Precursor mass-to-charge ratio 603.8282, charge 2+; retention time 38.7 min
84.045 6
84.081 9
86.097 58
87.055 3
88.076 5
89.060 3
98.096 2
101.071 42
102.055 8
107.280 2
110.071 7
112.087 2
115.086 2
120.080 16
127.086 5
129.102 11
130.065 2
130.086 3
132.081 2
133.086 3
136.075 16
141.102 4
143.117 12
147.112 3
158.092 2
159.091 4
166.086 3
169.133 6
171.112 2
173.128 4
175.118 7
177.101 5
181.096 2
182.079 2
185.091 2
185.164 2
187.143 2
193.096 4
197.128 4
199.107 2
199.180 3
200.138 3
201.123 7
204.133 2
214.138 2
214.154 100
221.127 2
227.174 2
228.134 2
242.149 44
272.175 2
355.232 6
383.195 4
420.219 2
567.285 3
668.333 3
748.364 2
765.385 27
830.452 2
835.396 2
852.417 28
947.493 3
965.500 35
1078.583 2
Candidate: (+57.02)-ALLSPTFTSGR
Assignment confidence: likely, 80%
What each peak is:
214.154  a2
86.097  immonium L/I
242.149  b2
101.071  a1
965.500  y9
852.417  y8
765.385  y7
120.080  immonium F
175.118  y1
201.123  int(LS)
355.232  b3
383.195  y7++
173.128  int(LS-CO)
199.180  int(LL-CO)
668.333  y6
567.285  y5
947.493  y9-H2O
420.219  y4
185.091  int(SP)
171.112  int(PT-CO)
1078.583  y10
748.364  y7-NH3
199.107  int(PT)
227.174  int(LL)
112.087  immonium R-NH3
835.396  y8-NH3
181.096  int(PT-H2O)
158.092  y1-NH3

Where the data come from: Recorded for this sample: material: liver. The proteins underwent trypsin digestion. How were the ions fragmented? By HCD.